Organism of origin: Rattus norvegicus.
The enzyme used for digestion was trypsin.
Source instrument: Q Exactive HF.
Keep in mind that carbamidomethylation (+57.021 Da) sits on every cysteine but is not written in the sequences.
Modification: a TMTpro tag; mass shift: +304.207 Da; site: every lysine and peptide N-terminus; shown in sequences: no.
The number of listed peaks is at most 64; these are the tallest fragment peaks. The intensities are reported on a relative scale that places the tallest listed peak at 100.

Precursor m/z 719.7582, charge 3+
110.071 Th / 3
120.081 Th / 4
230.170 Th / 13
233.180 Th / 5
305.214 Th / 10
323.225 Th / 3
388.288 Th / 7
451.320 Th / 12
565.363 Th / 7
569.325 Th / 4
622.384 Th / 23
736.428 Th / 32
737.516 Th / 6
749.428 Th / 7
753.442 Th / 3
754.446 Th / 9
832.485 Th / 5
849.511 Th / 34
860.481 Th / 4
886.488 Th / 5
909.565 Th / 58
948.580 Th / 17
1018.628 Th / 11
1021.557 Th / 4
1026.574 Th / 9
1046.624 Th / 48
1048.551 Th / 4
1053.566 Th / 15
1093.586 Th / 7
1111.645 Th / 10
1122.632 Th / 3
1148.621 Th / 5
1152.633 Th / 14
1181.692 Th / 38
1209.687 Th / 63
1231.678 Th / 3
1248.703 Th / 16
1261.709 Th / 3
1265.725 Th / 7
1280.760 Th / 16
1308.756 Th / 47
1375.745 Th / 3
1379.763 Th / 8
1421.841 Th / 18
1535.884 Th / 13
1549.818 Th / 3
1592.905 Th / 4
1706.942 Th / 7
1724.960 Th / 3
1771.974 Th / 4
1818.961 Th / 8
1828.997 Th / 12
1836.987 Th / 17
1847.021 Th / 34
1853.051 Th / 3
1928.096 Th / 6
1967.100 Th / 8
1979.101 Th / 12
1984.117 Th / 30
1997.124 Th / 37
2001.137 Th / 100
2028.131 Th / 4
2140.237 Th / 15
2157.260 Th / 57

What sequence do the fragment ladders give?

The uncharged mass of the precursor at m/z 719.7582 (3+) is 2156.253 Da.

The y ladder begins at 19.018 (water plus a proton) and is read from the C-terminus:
y1 451.320: +432.302 = K(+304.21)
y2 565.363: +114.043 = N
y3 622.384: +57.021 = G
y4 736.428: +114.044 = N
y5 849.511: +113.083 = L/I
y6 948.580: +99.069 = V
y7 1111.645: +163.065 = Y
y8 1248.703: +137.058 = H
From the last y ion to the intact peptide (MH+): 908.56 = a gap (residues unknown)

In the b series, reading runs from the N-terminus and begins at a proton (1.007):
b1 737.516: +736.509 = K(+304.21) with the terminal +304.21
b3 909.565: +172.049 = tentatively D + G, order unknown
b4 1046.624: +137.059 = H
b5 1209.687: +163.063 = Y
b6 1308.756: +99.069 = V
b7 1421.841: +113.085 = L/I
b8 1535.884: +114.043 = N
b9 1592.905: +57.021 = G
b10 1706.942: +114.037 = N
Mass difference, last b ion to MH+ minus H2O: 432.31 = K(+304.21)

Partial sequence: K[172.049 Da]HYVLNGNK. Read L as L or I.

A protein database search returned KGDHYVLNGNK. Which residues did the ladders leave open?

172.049 = GD (calculated 172.048)
The whole peptide comes to 2156.252 Da, against 2156.253 measured.

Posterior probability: 0.99
Peaks accounted for:
- y1, 451.320
- y2, 565.363
- y3, 622.384
- y4, 736.428
- y5, 849.511
- y6, 948.580
- y7, 1111.645
- y8, 1248.703
- b1, 737.516
- b3, 909.565
- b4, 1046.624
- b5, 1209.687
- b6, 1308.756
- b7, 1421.841
- b8, 1535.884
- b9, 1592.905
- b10, 1706.942
- y5-NH3, 832.485
- y8-NH3, 1231.678
- a4, 1018.628
- a5, 1181.692
- a6, 1280.760
- precursor, 2157.260
- Imm-H, 110.071
- tag ion, 305.214